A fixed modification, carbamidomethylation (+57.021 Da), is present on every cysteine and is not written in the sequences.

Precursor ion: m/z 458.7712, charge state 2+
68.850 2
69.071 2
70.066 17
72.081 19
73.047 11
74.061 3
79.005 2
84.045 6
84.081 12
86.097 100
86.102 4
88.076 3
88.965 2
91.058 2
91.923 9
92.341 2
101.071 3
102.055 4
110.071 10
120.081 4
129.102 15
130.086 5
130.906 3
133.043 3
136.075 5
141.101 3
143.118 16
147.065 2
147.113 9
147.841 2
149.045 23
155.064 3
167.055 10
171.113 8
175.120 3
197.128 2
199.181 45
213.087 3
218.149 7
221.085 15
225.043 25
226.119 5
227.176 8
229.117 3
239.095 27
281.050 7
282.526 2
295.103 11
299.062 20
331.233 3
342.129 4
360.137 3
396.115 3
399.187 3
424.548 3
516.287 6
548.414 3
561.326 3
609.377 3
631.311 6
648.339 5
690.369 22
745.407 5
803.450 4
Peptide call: LIETELAK
Confidence in the match: 98%
Monoisotopic mass: 915.5277 Da; Precursor mass error: +0.2 ppm; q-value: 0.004; Taxon: Homo sapiens; Stretches of unproven order: T4-E5
Peak annotations:
- 86.097: L/I immonium
- 199.181: a2
- 690.369: y6
- 129.102: y1-H2O
- 84.081: K-NH3 immonium
- 147.113: y1
- 227.176: b2
- 218.149: y2
- 84.045: E-H2O immonium
- 130.086: y1-NH3
- 102.055: E immonium
- 803.450: y7
- 342.129: internal ETE-H2O
- 331.233: y3
- 561.326: y5
- 360.137: internal ETE
- 74.061: T immonium

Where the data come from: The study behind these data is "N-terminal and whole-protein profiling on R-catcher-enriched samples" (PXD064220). The sample comes from Homo sapiens. Sample details: material: cell line lysate, R-catcher-enriched proteins; treatment: R-catcher pull-down (N-terminal arginylation binder); extract: whole-protein tryptic digest, high-pH RPLC fractionated; fraction: high-pH fraction 11. Digest: trypsin. The peptide ions were fragmented by HCD; the mass spectrometer was Q Exactive.